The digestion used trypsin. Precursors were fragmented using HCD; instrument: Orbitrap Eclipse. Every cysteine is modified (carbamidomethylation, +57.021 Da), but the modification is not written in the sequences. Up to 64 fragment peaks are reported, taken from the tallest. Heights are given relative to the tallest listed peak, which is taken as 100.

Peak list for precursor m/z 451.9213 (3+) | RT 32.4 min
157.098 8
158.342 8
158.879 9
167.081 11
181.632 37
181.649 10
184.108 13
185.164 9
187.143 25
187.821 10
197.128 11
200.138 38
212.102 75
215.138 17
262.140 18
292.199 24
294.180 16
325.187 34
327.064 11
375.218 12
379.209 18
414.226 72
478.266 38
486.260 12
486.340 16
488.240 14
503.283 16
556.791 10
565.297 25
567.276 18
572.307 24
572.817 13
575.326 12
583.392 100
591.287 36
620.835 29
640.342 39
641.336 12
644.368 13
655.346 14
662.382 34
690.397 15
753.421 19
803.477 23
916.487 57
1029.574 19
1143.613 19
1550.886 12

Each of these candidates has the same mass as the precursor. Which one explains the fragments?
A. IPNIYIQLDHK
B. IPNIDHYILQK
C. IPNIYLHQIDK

C, which is IPNIYLHQIDK.

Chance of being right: 99%
Peaks accounted for:
262.140  y2
325.187  b3
375.218  y3
379.209  internal LHQ
414.226  y10+++
486.260  y4-NH3
503.283  y4
572.307  y9++
620.835  y10++
640.342  y5
753.421  y6
916.487  y7
1029.574  y8
1143.613  y9